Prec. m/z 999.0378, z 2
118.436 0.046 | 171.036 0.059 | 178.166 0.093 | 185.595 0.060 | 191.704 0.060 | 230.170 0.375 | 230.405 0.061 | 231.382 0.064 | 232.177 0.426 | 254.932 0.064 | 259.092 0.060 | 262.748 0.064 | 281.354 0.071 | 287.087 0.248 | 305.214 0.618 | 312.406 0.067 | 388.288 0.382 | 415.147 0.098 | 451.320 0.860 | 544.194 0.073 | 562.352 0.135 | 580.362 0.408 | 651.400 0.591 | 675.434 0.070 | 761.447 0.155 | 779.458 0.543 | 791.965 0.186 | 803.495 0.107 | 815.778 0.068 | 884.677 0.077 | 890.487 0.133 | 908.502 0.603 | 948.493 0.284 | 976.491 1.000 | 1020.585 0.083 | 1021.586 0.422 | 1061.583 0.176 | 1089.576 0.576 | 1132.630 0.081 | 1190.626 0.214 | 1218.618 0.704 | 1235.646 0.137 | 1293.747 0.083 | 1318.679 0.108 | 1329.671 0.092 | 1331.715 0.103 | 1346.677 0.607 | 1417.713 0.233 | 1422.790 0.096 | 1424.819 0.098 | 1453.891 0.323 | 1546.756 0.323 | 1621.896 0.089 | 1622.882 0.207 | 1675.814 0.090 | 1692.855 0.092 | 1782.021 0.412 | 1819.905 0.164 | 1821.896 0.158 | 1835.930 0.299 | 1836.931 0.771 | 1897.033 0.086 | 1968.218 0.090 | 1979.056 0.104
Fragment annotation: 451.320 = y(1) +K[+304.2071] | 580.362 = y(2) +E | 651.400 = y(3) +A | 779.458 = y(4) +Q | 908.502 = y(5) +E | 1021.586 = y(6) +L | 976.491 = b(5) | 1089.576 = b(6) +L | 1218.618 = b(7) +E | 1346.677 = b(8) +Q | 1417.713 = b(9) +A | 1546.756 = b(10) +E | 562.352 = y(2)-H2O | 761.447 = y(4)-H2O | 890.487 = y(5)-H2O | 948.493 = a(5) | 1061.583 = a(6) | 1190.626 = a(7) | 1318.679 = a(8) | 305.214 = intact tag
Putative IDs:
#1 [+304.2071]-DAQEK[+100.0160]LEQAEK[+304.2071] 90%
Chemical formula: C73[13C]14H143N17[15N]4O31
Theoretical neutral mass: 1996.0610 Da
Explained intensity: 57%
Protein match: Tropomyosin beta chain (Tpm2, P58774)
Location: 66-76
Observed mass: 1996.061 Da
Order taken from the database: D1-K5

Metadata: Material from Mus musculus was analysed. Sample details: strain: C57BL/6J; genotype: wild type; mixed in run: ages 6, 15, 24 and 30 months. Proteins were cut into peptides with trypsin. Instrument: Orbitrap Fusion Lumos.